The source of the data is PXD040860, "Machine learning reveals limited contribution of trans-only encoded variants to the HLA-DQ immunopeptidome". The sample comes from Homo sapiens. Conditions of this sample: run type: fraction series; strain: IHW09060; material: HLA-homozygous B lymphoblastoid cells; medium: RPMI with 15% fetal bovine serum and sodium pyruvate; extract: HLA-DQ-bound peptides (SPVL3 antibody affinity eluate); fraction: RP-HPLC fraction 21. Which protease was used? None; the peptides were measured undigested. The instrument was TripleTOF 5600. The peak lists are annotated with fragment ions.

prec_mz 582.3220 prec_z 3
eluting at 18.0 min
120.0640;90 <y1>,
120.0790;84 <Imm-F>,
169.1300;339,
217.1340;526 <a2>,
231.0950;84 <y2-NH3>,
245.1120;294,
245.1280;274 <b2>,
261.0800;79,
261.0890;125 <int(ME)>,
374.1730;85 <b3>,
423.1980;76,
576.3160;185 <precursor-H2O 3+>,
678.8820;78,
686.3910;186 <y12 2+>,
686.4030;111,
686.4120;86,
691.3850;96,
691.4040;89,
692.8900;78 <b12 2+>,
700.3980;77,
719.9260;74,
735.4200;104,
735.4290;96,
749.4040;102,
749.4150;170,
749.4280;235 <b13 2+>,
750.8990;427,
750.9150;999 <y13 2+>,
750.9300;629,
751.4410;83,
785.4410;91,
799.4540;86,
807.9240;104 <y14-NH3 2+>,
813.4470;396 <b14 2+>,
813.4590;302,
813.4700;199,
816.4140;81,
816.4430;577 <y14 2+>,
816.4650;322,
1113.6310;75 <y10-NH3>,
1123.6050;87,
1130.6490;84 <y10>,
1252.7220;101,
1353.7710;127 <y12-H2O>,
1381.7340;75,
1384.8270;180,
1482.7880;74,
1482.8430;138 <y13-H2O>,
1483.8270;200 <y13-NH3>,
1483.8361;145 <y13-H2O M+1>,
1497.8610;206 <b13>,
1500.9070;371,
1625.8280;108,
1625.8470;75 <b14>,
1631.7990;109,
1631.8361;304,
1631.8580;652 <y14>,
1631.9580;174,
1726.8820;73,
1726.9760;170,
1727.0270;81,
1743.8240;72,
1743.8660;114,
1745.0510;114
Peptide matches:
1) IMEIQPFRRAAAIQT (near certain)
Mods: none
Error: -0.7 ppm
Source protein: Semaphorin-7A (SEMA7A, O75326)
Neutral mass: 1743.944 Da